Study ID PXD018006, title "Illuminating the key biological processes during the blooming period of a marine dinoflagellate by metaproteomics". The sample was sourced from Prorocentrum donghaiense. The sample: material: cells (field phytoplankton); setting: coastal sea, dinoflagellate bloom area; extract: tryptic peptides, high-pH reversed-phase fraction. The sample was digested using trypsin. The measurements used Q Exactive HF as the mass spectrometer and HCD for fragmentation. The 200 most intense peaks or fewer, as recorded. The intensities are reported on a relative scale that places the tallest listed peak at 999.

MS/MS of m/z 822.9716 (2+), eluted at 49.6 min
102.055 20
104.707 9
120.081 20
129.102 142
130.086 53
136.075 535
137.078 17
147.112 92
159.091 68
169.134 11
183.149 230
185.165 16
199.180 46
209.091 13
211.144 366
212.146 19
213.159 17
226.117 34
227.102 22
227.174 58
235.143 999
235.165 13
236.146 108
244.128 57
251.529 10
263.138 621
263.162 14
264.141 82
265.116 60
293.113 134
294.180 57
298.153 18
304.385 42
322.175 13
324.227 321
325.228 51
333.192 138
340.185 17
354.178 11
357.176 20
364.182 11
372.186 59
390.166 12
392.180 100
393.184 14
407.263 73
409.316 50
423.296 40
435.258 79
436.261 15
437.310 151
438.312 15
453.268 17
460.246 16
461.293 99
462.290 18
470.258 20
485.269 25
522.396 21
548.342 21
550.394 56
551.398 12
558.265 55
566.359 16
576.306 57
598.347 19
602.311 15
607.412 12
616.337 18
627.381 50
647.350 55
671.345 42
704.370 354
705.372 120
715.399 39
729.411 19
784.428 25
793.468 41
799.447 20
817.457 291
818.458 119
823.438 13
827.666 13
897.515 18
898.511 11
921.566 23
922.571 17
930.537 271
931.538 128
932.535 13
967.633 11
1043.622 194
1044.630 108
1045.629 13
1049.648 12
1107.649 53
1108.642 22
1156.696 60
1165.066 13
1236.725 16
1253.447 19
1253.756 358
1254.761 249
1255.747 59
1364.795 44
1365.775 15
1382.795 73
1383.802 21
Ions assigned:
147.112,y1
333.192,y2
576.306,y4
647.350,y5
704.370,y6
817.457,y7
930.537,y8
1043.622,y9
1156.696,y10
1253.756,y11
627.381,y11(2+)
1382.795,y12
263.138,b2
392.180,b3
602.311,b5
715.399,b6
129.102,y1-H2O
130.086,y1-NH3
799.447,y7-H2O
1236.725,y11-NH3
1364.795,y12-H2O
1365.775,y12-NH3
235.143,a2
364.182,a3
183.149,internal PL-CO
199.180,internal LL-CO
209.091,internal EP-H2O
211.144,internal PL
227.102,internal EP
227.174,internal LL
244.128,internal DK
265.116,internal YE-CO
293.113,internal YE
322.175,internal EPL-H2O
324.227,internal PLL
340.185,internal EPL
357.176,internal LGAD
372.186,internal GADK
390.166,internal YEP
437.310,internal PLLL
453.268,internal EPLL
550.394,internal PLLLL
607.412,internal PLLLLG
102.055,imm E
136.075,imm Y
159.091,imm W
137.078,imm Y M+1
212.146,internal PL M+1
236.146,a2 M+1
264.141,b2 M+1
325.228,internal PLL M+1
393.184,b3 M+1
438.312,internal PLLL M+1
551.398,internal PLLLL M+1
705.372,y6 M+1
818.458,y7 M+1
931.538,y8 M+1
932.535,y8 M+2
1044.630,y9 M+1
1045.629,y9 M+2
1254.761,y11 M+1
1383.802,y12 M+1
Interpretation: VYEPLLLLGADKWK - 0.99
Mods: none
Chemical formula: C80H125N17O20
Calculated monoisotopic mass: 1643.9287 Da
Share of listed intensity explained: 85%
Bonds covered: 11 of 13
Neutral mass: 1643.929 Da
Order not fixed by the main ion series: V1-Y2, D11-K12